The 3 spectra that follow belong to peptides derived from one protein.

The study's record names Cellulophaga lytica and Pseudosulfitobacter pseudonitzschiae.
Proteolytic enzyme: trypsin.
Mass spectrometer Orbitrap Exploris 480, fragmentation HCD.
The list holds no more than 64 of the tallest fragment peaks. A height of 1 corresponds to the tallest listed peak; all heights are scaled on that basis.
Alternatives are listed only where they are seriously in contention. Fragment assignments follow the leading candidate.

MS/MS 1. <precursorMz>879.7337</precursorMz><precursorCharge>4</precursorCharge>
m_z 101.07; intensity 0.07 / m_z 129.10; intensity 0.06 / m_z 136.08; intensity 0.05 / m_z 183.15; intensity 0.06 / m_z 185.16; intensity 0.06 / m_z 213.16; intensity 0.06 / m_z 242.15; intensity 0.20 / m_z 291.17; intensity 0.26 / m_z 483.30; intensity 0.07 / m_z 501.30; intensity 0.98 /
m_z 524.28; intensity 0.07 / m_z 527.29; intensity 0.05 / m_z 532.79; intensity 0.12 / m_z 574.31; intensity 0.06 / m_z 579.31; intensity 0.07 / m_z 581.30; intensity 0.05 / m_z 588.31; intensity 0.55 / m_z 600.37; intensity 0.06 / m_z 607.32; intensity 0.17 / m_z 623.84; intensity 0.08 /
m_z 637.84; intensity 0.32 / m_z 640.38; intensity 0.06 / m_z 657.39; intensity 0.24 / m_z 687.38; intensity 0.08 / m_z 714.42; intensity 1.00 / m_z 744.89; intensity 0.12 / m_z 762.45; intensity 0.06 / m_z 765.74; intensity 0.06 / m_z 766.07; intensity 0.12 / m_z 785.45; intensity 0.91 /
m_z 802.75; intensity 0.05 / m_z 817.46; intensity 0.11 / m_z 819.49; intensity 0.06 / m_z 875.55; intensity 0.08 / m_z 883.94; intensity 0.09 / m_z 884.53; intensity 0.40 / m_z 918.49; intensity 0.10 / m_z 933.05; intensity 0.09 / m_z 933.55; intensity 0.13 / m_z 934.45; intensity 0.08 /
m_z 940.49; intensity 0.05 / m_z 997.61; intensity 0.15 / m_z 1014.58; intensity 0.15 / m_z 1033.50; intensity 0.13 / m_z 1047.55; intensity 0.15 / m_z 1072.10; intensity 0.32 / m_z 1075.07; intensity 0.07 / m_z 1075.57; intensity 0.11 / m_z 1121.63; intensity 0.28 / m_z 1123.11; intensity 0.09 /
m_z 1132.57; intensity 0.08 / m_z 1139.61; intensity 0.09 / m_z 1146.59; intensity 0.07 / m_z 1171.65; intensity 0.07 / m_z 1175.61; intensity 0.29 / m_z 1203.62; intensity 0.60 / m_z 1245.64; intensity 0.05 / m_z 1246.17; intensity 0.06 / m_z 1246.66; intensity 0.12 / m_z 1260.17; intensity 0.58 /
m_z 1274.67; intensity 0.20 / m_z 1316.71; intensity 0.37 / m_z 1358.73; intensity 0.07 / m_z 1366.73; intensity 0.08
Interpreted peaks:
101.07 immonium Q
129.10 y1-H2O+
136.08 immonium Y
185.16 int. LV-CO
213.16 int. LV
242.15 b2+
291.17 y3+
483.30 y5-H2O+
501.30 y5+
524.28 b9++
527.29 int. IREQ
588.31 b10++
600.37 y6+
607.32 b5+
637.84 b11++
640.38 y7-NH3+
657.39 y7+
687.38 b12++
714.42 y8+
744.89 b13++
762.45 y15++
785.45 y9+
802.75 b20+++
817.46 b7+
875.55 y17++
883.94 b15++
884.53 y10+
933.05 y18++
933.55 y18++ isotope
940.49 b16++
997.61 y11+
1014.58 y19++
1047.55 b9+
1072.10 y20++
1075.07 b18++
1075.57 b18++ isotope
1121.63 y21++
1139.61 b19++
1175.61 b10+
1203.62 b20++
1260.17 b21++
1274.67 b11+
1316.71 b22++
Match: IQVEHPITEQVVDYDLIREQILVAGGVPISGK (confident, 99%)

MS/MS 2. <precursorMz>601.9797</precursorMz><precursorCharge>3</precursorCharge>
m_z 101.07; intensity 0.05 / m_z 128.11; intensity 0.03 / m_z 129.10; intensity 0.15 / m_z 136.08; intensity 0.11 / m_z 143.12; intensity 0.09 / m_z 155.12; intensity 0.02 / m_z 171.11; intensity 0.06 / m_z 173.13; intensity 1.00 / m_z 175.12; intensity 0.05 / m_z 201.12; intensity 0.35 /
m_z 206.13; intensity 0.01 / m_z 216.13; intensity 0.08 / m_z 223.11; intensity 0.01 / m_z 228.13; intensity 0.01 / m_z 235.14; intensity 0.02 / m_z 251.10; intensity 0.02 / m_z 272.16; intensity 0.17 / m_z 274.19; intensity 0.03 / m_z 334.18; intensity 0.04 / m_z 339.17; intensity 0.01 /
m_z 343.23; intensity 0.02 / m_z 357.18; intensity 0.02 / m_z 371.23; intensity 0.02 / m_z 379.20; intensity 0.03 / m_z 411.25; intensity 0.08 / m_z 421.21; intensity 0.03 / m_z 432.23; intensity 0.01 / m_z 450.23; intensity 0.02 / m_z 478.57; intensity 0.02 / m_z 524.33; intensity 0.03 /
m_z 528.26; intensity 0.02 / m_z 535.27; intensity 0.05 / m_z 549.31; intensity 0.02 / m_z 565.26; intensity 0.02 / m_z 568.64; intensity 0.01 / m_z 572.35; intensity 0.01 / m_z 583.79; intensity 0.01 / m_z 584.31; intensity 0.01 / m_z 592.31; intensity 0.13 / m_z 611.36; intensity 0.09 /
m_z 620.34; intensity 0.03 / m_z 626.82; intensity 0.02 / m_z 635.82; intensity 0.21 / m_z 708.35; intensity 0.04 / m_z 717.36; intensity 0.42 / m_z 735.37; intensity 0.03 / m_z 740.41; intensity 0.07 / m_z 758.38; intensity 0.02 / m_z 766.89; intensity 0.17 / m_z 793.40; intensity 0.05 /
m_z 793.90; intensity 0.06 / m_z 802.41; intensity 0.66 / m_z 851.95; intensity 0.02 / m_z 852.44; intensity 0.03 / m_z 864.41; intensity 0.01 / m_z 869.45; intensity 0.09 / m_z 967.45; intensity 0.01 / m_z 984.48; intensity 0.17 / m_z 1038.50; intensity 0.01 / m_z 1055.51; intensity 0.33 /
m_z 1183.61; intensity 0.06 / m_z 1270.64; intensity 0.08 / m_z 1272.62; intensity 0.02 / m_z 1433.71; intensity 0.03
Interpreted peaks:
136.08 immonium Y
143.12 int. VA-CO
171.11 int. VA
173.13 a2+
175.12 y1+
201.12 b2+
206.13 y3++
216.13 int. SK
223.11 int. YS-CO
251.10 int. YS
272.16 b3+
274.19 y2+
334.18 int. AVY
343.23 a4+
371.23 b4+
379.20 int. YSK
411.25 y3+
421.21 int. AVYS
450.23 int. YSKA
524.33 y4+
528.26 y9++
535.27 y14+++
583.79 y10-NH3++
592.31 y10++
611.36 y5+
626.82 y11-H2O++
635.82 y11++
708.35 y12-H2O++
717.36 y12++
740.41 y6+
758.38 y13-NH3++
766.89 y13++
793.40 y14-H2O++
793.90 y14-NH3++
802.41 y14++
851.95 y15++
869.45 y7+
967.45 y8-NH3+
984.48 y8+
1038.50 y9-NH3+
1055.51 y9+
1183.61 y10+
1270.64 y11+
1433.71 y12+
Match: TVAVYSKADEESLHVR (confident, 99%)

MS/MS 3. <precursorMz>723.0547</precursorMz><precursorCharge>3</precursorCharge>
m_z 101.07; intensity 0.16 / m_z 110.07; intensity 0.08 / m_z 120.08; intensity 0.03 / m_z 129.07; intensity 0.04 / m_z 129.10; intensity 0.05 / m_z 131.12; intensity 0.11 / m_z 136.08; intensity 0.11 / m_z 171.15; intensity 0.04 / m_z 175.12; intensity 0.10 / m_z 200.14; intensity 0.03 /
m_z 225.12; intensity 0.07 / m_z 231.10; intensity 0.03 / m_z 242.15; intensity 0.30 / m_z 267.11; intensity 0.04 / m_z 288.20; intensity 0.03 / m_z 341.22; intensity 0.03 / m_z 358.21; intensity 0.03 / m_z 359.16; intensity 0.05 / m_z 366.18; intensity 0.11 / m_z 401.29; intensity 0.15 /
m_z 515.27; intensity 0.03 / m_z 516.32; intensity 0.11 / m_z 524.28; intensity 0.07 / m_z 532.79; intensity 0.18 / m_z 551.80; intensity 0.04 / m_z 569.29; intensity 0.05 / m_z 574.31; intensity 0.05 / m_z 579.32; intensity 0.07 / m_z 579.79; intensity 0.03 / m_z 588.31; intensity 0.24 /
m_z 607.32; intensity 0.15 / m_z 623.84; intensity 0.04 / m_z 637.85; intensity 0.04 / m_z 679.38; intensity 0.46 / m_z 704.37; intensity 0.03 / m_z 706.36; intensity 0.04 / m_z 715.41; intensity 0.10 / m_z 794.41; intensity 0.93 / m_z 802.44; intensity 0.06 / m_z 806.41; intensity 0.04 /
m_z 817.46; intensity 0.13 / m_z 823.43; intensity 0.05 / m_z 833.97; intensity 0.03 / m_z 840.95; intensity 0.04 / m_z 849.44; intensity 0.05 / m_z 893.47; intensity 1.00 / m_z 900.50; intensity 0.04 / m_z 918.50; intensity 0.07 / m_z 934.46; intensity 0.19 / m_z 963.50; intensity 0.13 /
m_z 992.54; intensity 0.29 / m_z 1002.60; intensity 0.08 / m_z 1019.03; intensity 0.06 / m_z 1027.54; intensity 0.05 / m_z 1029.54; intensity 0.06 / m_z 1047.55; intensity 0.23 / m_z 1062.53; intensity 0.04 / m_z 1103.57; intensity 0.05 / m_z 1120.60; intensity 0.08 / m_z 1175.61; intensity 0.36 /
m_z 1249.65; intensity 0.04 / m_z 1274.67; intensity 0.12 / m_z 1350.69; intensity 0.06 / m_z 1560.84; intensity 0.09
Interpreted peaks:
101.07 immonium Q
110.07 immonium H
136.08 immonium Y
175.12 y1+
225.12 b2-NH3+
231.10 int. TE
242.15 b2+
288.20 y2+
341.22 b3+
359.16 int. TEQ
366.18 int. VEH
401.29 y3+
515.27 b9-H2O++
516.32 y4+
524.28 b9++
551.80 y9-H2O++
569.29 int. PITEQ
579.79 b10-NH3++
588.31 b10++
607.32 b5+
637.85 b11++
679.38 y5+
704.37 b6+
794.41 y6+
817.46 b7+
849.44 y14++
893.47 y7+
900.50 b8-H2O+
918.50 b8+
963.50 y16++
992.54 y8+
1027.54 y17++
1029.54 b9-H2O+
1047.55 b9+
1103.57 y9-NH3+
1120.60 y9+
1175.61 b10+
1249.65 y10+
1274.67 b11+
1350.69 y11+
1560.84 y13+
Match: IQVEHPITEQVVDYDLIR (confident, 99%)

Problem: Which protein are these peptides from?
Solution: Biotin carboxylase (Celly_1266, F0RGR5, Cellulophaga lytica).

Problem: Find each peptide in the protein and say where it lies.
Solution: TVAVYSKADEESLHVR (28-43), IQVEHPITEQVVDYDLIR (293-310), IQVEHPITEQVVDYDLIREQILVAGGVPISGK (293-324).

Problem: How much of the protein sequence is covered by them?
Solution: They cover 48 of 451 residues (11%).